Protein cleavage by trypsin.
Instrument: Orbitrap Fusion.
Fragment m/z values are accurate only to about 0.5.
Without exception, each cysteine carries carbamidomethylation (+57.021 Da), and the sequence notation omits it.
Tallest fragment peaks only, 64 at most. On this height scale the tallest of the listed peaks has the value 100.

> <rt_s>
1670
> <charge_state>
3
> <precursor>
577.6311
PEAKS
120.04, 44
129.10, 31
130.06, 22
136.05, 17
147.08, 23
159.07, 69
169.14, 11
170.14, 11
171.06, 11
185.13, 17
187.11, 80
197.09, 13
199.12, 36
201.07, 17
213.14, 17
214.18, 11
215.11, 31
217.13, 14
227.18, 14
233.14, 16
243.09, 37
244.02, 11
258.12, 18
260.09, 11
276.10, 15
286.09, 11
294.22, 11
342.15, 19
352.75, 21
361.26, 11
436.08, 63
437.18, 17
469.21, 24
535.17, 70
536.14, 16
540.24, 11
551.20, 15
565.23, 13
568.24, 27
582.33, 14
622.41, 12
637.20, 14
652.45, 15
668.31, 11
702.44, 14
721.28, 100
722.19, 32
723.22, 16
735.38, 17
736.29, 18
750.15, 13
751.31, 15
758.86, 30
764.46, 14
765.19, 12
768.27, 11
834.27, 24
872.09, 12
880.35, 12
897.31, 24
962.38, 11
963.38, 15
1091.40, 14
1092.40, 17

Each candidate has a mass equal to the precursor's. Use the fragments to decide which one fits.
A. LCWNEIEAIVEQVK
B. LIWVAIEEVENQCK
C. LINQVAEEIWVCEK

The answer is C, LINQVAEEIWVCEK. Matched b and y fragment ions: 1 for A, 2 for B and 15 for C.

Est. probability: 0.99
Marked peaks: y1-H2O at 129.10, y1 at 147.08, Imm-W at 159.07, a2 at 199.12, b2 at 227.18, y2 at 276.10, y5++ at 361.26, y3 at 436.08, y3 isotope at 437.18, b4 at 469.21, y4 at 535.17, y4 isotope at 536.14, a5 at 540.24, b5-NH3 at 551.20, b5 at 568.24, y9++ at 582.33, y5 at 721.28, y5 isotope at 722.19, b7 at 768.27, y6 at 834.27, b8 at 897.31, y7 at 963.38, y8 at 1092.40